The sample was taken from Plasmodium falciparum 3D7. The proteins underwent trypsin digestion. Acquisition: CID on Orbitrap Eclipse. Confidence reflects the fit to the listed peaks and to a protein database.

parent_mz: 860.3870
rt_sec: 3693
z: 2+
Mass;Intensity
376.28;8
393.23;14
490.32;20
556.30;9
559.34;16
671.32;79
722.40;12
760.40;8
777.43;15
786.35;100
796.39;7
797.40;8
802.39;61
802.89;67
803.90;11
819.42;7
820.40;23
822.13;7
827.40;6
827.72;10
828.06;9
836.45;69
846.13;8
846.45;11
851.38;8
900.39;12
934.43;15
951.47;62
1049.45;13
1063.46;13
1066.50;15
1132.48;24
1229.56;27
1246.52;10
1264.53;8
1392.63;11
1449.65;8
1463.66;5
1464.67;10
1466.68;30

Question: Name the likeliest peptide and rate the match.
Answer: (tmt)-YYDDNYS(ph)NK(tmt)
Certainty: very strong, 99%

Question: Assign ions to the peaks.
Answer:
ion	m/z
y1	376.28
b1	393.23
y2	490.32
b2	556.30
y3-H3PO4	559.34
b3	671.32
y4-H3PO4	722.40
b4	786.35
y5-H3PO4	836.45
p-H2O²⁺	851.38
b5	900.39
y5	934.43
y6-H3PO4	951.47
y6	1049.45
b6	1063.46
y7-H3PO4	1066.50
b7-H3PO4	1132.48
y8-H3PO4	1229.56
b8-H3PO4	1246.52

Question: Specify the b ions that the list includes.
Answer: b1, b2, b3, b4, b5 and b6.

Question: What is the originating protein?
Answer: Uncharacterized protein (PF3D7_0826900, C0H4Y1), residues 115 to 123.

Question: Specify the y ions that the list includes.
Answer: y1, y2, y5 and y6.